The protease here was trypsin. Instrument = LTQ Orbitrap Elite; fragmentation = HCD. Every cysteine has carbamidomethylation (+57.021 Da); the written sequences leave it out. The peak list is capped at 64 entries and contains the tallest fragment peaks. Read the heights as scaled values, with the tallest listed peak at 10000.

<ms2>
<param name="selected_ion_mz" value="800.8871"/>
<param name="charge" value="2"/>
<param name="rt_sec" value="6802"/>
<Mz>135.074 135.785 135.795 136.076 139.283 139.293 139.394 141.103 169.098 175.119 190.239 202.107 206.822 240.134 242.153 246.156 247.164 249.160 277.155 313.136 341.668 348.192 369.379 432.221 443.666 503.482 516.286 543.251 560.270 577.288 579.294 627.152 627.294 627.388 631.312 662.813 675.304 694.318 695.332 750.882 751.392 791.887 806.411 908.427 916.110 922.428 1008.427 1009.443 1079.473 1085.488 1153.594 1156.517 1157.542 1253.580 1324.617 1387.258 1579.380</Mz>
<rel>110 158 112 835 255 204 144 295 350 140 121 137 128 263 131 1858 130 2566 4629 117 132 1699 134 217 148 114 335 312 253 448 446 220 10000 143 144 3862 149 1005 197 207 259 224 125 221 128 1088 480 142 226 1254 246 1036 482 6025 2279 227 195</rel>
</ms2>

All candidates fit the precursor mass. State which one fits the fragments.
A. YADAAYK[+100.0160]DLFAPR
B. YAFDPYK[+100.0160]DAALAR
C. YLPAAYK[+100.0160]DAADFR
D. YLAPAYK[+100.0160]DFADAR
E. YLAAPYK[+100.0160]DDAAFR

Answer: D

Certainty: confident
Peaks accounted for:
- immonium Y, 136.076
- internal AP-CO, 141.103
- internal AP, 169.098
- y1, 175.119
- internal APA, 240.134
- y2, 246.156
- a2, 249.160
- b2, 277.155
- b3, 348.192
- y4, 432.221
- b5, 516.286
- y8(2+), 543.251
- internal PAYK[+100.0160], 560.270
- y5, 579.294
- y10(2+), 627.294
- y11(2+), 662.813
- internal PAYK[+100.0160]D, 675.304
- y6, 694.318
- p-H2O(2+), 791.887
- y7, 922.428
- y8, 1085.488
- y9, 1156.517
- y10, 1253.580
- y11, 1324.617